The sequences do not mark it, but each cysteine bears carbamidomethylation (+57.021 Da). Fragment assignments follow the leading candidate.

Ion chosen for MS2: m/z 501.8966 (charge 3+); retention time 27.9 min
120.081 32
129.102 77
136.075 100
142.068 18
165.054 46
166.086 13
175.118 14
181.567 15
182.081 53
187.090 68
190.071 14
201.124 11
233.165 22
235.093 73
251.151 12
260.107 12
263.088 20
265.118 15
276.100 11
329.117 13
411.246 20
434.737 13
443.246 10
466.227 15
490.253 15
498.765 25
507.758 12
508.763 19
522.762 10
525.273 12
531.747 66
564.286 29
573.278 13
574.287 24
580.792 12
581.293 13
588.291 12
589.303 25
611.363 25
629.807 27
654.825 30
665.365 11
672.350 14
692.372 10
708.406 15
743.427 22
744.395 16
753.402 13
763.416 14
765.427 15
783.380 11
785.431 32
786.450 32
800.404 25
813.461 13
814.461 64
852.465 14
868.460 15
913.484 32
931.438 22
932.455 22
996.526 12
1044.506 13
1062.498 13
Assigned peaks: 182.081 is y1 +Y, 329.117 is y2 +M[Oxidation], 263.088 is b2 +MM, 1062.498 is b10, 531.747 is b10(2+), 588.291 is b11(2+) +I, 265.118 is y2-CH4SO, 235.093 is a2, 136.075 is imm(Y)
Interpretation: MMQSGRKGADIM[Oxidation]Y
Estimated confidence: 0.85
Calculated mass: 1502.6680 Da; Mass error: -0.0 ppm; Bonds covered: 4 of 12; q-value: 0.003; Neutral mass: 1502.668 Da; Order taken from the database: Q3-D10

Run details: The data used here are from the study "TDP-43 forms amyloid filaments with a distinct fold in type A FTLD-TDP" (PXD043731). The sample is from Homo sapiens. The study determines cryo-EM structures of assembled TDP-43 filaments from prefrontal cortex of individuals with type A FTLD-TDP. Mass spectrometry of the sarkosyl-insoluble, pronase-treated filament fraction was used to identify post-translational modifications of assembled TDP-43. The two runs are STAGE-tip fractions of chymotryptic digests; there is no control group. Proteins were digested with chymotrypsin. Which instrument and fragmentation? Orbitrap Eclipse and HCD.